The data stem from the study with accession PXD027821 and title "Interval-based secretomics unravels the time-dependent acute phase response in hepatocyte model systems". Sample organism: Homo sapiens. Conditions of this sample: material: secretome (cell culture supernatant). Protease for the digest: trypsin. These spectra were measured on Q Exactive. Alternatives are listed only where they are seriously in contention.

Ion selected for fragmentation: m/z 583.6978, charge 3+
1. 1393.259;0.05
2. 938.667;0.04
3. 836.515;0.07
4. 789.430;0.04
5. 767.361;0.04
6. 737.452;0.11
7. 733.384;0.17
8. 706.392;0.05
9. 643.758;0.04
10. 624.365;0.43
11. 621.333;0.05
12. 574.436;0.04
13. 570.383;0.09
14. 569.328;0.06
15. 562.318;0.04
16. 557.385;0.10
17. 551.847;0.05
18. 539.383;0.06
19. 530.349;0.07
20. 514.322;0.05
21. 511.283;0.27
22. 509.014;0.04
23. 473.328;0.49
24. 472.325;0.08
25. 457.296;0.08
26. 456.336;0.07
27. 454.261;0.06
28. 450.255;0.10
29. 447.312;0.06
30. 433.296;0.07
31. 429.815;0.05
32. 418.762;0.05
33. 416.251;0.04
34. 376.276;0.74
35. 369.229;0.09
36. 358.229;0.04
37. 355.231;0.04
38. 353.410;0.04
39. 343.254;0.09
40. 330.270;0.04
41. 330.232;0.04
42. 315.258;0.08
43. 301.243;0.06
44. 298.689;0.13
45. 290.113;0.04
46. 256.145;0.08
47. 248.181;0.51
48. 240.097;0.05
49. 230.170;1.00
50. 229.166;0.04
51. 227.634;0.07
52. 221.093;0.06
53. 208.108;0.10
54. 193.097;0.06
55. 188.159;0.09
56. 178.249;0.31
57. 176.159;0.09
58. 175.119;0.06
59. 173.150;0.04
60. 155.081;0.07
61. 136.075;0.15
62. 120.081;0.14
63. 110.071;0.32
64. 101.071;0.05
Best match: [+229.1629]-SHGLLVQQALPK[+229.1629]
Assignment confidence: 0.99
Molecular formula: C74[13C]8H139N19[15N]2O20
Monoisotopic mass: 1748.0714 Da
Precursor error: +0.1 ppm
Bond coverage: 7 of 11
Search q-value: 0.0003
Source protein: Cytosolic 5'-nucleotidase 3A (NT5C3A, Q9H0P0)
Residues: 156-167
Taxon: Homo sapiens
Explained peaks: 376.276: y1, 473.328: y2, 454.261: b2, 227.634: b2 2+, 511.283: b3, 256.145: b3 2+, 624.365: b4, 737.452: b5, 369.229: b5 2+, 836.515: b6, 418.762: b6 2+, 101.071: imm. Q, 110.071: imm. H, 230.170: whole tag